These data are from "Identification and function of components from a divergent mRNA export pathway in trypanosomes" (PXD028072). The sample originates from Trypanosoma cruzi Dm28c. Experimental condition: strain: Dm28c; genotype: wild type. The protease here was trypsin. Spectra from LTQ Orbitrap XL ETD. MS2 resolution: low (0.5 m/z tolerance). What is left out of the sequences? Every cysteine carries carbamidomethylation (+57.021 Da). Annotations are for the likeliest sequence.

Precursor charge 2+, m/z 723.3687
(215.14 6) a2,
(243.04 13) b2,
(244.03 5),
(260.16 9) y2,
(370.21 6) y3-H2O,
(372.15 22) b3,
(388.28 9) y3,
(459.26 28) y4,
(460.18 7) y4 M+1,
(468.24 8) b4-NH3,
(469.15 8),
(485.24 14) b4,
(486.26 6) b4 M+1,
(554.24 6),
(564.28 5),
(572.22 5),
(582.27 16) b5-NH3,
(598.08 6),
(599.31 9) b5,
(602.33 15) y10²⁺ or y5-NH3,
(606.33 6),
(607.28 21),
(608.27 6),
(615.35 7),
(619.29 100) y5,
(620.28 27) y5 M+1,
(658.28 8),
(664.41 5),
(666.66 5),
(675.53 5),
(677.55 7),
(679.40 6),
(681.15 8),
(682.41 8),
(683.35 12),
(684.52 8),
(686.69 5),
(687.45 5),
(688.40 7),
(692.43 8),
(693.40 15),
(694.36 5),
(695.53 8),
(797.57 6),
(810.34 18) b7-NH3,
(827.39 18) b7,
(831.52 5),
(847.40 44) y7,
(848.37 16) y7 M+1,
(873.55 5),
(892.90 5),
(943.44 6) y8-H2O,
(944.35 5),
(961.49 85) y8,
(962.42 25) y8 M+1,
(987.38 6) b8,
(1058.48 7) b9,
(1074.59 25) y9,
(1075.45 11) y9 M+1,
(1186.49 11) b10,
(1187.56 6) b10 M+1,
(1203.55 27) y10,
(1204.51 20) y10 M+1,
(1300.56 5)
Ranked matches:
#1 LEELNEVCAQLK, 99%
Precursor error: -0.2 ppm
Backbone bonds with an ion: 8 of 11
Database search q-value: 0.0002
Source protein: C2 domain-containing protein (TCDM_11424, V5B4V3)
Residues: 18-29
Residues the ladder does not order: L1-E2, E6-V7, L11-K12